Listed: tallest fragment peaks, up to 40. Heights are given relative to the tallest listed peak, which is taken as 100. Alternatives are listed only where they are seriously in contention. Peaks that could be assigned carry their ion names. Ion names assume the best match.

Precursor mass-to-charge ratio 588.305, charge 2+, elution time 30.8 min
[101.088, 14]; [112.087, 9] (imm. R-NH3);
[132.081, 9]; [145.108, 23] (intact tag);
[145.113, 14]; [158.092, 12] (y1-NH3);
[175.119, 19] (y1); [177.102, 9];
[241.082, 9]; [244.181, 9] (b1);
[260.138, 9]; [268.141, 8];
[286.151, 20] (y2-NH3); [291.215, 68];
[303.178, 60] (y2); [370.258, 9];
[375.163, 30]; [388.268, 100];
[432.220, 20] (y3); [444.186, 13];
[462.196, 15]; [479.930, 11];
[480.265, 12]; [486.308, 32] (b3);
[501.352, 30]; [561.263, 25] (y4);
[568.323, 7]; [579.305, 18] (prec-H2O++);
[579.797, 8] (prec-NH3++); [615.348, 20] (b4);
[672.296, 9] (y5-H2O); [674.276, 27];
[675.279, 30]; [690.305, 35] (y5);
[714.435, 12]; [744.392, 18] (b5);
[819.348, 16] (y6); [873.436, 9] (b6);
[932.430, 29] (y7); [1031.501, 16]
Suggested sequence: [+144.1021]-VLEEEEQR (prob. 99%)
Elemental formula: C46[13C]3H82N13[15N]O19
Theoretical neutral mass: 1174.5952 Da
Share of listed intensity explained: 46%
Cleavages seen: 7 of 7
Source protein: Caldesmon (CALD1, Q05682)
Protein positions: 578-585
Stretches of unproven order: none

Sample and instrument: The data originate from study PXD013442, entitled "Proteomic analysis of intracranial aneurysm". Organism of origin: Homo sapiens. Digestion protease: trypsin. Acquisition details: instrument LTQ Orbitrap, fragmentation HCD.